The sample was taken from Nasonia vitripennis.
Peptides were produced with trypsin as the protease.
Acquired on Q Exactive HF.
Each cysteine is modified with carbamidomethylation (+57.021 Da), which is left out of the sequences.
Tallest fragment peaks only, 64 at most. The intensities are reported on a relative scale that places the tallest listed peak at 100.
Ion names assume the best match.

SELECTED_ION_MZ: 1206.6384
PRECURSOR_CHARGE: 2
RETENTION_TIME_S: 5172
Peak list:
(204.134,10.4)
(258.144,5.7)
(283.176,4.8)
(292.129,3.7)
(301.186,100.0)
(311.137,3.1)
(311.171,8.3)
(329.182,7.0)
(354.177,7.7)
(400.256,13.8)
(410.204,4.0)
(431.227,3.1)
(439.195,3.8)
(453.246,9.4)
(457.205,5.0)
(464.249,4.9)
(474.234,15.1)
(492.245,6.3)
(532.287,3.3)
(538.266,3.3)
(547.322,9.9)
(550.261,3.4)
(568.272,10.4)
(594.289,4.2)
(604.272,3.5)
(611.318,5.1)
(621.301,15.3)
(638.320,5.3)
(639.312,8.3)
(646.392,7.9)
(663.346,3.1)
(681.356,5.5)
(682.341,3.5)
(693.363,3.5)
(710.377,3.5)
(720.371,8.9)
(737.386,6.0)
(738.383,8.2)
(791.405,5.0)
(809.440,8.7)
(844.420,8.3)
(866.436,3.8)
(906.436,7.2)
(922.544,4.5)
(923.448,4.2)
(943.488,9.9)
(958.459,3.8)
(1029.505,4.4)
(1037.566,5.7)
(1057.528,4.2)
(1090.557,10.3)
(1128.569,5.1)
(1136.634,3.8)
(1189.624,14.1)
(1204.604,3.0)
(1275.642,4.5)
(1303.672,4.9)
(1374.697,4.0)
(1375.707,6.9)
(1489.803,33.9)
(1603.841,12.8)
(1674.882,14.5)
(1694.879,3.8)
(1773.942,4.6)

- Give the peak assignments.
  {"204.134": "y2 +GK", "301.186": "y3 +P", "400.256": "y4 +V", "547.322": "y5 +F", "646.392": "y6 +V", "922.544": "y8 +LY", "1037.566": "y9 +D", "1136.634": "y10 +V", "1489.803": "y13 +PQQ", "1674.882": "y15 +AN", "1773.942": "y16 +V", "258.144": "b3 +SLG", "329.182": "b4 +A", "492.245": "b5 +Y", "639.312": "b6 +F", "738.383": "b7 +V", "1375.707": "b13", "283.176": "y3-H2O", "311.171": "b4-H2O", "474.234": "b5-H2O", "621.301": "b6-H2O", "720.371": "b7-H2O", "791.405": "b8-H2O", "906.436": "b9-NH3", "464.249": "a5", "611.318": "a6", "292.129": "int GAY", "311.137": "int YF", "354.177": "int PQQ", "410.204": "int YFV", "439.195": "int GAYF", "453.246": "int PQQV", "568.272": "int PQQVD", "681.356": "int PQQVDL"}

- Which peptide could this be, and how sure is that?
  1) SLGAYFVANPQQVDLYVFVPGK	high, 99%

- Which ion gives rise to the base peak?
  The peak at m/z 301.186 belongs to y3, i.e. the last 3 residues (PGK), charge 1+.